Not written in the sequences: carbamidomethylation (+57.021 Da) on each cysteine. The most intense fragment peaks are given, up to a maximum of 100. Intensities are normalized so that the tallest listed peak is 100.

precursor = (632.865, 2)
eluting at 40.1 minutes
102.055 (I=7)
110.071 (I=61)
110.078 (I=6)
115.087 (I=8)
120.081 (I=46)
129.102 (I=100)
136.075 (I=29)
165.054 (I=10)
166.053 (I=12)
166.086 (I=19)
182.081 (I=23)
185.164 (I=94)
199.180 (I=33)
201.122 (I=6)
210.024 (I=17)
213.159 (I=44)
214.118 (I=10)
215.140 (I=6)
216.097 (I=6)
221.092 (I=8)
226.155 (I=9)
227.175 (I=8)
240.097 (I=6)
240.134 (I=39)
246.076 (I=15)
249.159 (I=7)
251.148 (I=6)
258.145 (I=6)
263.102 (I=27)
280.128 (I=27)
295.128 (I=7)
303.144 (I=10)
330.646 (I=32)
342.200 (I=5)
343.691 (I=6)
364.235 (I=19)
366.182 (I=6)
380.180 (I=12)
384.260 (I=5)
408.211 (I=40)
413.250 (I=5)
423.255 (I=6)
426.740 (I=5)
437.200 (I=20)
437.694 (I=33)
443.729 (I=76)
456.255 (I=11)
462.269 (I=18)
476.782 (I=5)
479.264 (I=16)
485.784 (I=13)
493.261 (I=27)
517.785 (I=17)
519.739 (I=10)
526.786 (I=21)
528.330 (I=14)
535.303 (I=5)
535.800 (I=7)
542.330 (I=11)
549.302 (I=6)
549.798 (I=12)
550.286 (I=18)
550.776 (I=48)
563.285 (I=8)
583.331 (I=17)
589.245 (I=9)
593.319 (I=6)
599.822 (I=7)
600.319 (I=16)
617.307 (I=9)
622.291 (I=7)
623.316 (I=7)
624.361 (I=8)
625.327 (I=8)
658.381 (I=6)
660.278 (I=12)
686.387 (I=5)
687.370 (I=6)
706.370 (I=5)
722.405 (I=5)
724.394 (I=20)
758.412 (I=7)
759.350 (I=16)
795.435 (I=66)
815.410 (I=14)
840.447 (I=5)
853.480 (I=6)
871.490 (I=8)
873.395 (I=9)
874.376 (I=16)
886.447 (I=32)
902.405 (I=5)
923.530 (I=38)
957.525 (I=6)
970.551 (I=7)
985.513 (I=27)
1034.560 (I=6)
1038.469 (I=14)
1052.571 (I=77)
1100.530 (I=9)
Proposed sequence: VIEKAVRSSIY
Conf.: secure
Calculated mass: 1263.7187 Da
Intensity explained: 30%
Bond coverage: 8 of 10
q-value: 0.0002
Residues the ladder does not order: R7-S9
What each peak is:
102.055 imm E
136.075 imm Y
182.081 y1
185.164 a2
213.159 b2
342.200 b3
462.269 y8(2+)
476.782 b9-H2O(2+)
485.784 b9(2+)
517.785 y9-H2O(2+)
526.786 y9(2+)
542.330 b10(2+)
583.331 y10(2+)
624.361 precursor-NH3(2+)
625.327 y5
724.394 y6
795.435 y7
923.530 y8
970.551 b9
1034.560 y9-H2O
1052.571 y9

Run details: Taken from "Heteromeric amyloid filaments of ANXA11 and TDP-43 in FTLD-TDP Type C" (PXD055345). Sample source (organism): Homo sapiens. Conditions of this sample: material: prefrontal cortex, sarkosyl-insoluble filament extract; clinical group: FTLD-TDP type C; extract: sarkosyl-insoluble, chymotrypsin digest; fraction: 4. Proteins were subjected to digestion with chymotrypsin. Fragmentation by HCD; spectra measured on Q Exactive Plus.